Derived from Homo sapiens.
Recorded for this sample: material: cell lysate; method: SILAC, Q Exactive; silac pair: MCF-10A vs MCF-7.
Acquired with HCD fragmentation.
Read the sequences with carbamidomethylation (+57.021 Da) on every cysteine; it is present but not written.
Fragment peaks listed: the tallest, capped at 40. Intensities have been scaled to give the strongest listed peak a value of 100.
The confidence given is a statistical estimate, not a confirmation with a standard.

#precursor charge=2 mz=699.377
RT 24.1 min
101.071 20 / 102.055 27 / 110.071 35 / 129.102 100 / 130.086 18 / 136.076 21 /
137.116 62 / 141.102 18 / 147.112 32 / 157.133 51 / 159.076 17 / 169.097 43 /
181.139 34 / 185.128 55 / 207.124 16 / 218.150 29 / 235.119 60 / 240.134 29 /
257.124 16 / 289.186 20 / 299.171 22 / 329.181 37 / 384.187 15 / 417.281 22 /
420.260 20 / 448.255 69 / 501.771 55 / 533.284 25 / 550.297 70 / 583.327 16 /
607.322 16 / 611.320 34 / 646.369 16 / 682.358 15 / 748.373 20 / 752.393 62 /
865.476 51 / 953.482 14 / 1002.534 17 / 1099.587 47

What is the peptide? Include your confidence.
ALNPHIGYDKAAK
How sure: very strong

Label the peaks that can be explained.
110.071: Imm-H, 129.102: y1-H2O, 130.086: y1-NH3, 136.076: Imm-Y, 147.112: y1, 157.133: a2, 185.128: b2, 207.124: internal PH-CO, 218.150: y2, 235.119: internal PH, 289.186: y3, 299.171: b3, 417.281: y4, 501.771: y9(2+), 533.284: b5, 550.297: y10(2+), 607.322: y11(2+), 646.369: b6, 752.393: y7, 865.476: y8, 1002.534: y9, 1099.587: y10

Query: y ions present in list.
y1, y2, y3, y4, y7, y8, y9, y10 and y11.

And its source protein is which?
Fumarate hydratase, mitochondrial (FH, P07954), residues 458 to 470.